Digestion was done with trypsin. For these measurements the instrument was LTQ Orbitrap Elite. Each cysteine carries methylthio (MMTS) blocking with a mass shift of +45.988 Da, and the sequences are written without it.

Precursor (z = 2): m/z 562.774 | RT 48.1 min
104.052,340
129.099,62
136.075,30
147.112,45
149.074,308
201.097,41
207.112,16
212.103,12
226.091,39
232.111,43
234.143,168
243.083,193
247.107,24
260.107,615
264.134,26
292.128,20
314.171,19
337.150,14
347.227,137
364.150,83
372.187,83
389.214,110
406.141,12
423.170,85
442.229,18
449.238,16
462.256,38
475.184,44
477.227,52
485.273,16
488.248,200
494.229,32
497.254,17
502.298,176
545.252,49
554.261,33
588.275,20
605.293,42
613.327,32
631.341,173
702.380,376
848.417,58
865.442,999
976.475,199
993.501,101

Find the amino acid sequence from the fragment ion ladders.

The 2+ precursor ion, m/z 562.774, has neutral mass 1123.533 Da.

y ions: C-terminus first, starting mass water plus a proton (19.018):
y1 147.112: +128.094 = K
y3 389.214: +242.102 = a gap that may be N + Q (this step gives no order)
y4 502.298: +113.084 = L/I
y5 631.341: +129.043 = E
y6 702.380: +71.039 = A
y7 865.442: +163.062 = Y
y8 993.501: +128.059 = Q
Mass difference, last y ion to MH+: 131.04 = M

Reading the b ions from the N-terminus, with a proton (1.007) as the start:
b2 260.107: +259.100 = a gap that may be M + Q (this step gives no order)
b3 423.170: +163.063 = Y

Sequence with mass gaps: MQYAEL<gap 242.102>K. Read L as L or I.

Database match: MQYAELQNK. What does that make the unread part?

QN weighs 242.102, for the gap of 242.102.
Calculated mass 1123.533 Da; observed 1123.533 Da.

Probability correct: 99%
Assignments: {"147.112": "y_1", "389.214": "y_3", "502.298": "y_4", "631.341": "y_5", "702.380": "y_6", "865.442": "y_7", "993.501": "y_8", "497.254": "y_8^2", "260.107": "b_2", "423.170": "b_3", "372.187": "y_3-NH3", "485.273": "y_4-NH3", "613.327": "y_5-H2O", "848.417": "y_7-NH3", "976.475": "y_8-NH3", "488.248": "y_8-H2O^2", "243.083": "b_2-NH3", "406.141": "b_3-NH3", "232.111": "a_2", "554.261": "precursor-NH3^2", "264.134": "internal-QY-CO", "292.128": "internal-QY", "314.171": "internal-AEL", "364.150": "internal-YAE", "442.229": "internal-AELQ", "104.052": "immonium M", "136.075": "immonium Y"}